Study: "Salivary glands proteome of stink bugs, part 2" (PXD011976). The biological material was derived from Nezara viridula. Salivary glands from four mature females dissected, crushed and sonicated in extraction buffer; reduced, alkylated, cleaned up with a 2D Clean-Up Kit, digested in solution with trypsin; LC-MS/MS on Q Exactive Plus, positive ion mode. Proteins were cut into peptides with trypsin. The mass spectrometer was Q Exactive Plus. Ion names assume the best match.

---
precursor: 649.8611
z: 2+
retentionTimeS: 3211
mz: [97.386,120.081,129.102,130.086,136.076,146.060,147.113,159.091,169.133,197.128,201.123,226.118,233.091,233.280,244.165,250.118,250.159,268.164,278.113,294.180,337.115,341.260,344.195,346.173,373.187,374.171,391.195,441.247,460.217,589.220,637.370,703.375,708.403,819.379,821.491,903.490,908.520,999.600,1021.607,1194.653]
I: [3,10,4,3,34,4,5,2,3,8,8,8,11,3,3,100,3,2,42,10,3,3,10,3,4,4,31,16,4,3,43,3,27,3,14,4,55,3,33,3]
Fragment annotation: 147.113 [y1 +K]; 294.180 [y2 +F]; 441.247 [y3 +F]; 637.370 [y5 +PV]; 708.403 [y6 +A]; 821.491 [y7 +L]; 908.520 [y8 +S]; 1021.607 [y9 +L]; 278.113 [b2 +NY]; 391.195 [b3 +L]; 129.102 [y1-H2O]; 130.086 [y1-NH3]; 373.187 [b3-H2O]; 374.171 [b3-NH3]; 460.217 [b4-H2O]; 250.118 [a2]; 169.133 [PV-CO internal]; 197.128 [PV internal]; 201.123 [LS internal]; 268.164 [APV internal]; 344.195 [PVF internal]; 120.081 [imm F]; 136.076 [imm Y]
Peptide call: NYLSLAPVFFK 99%
Mods: none | Formula: C65H95N13O15 | Calculated mass: 1297.7071 Da | Share of listed intensity explained: 88% | Cleavages seen: 8 of 10 | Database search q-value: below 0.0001 | Taxon: Nezara viridula | Observed mass: 1297.708 Da | Residues the ladder does not order: N1-Y2, P7-V8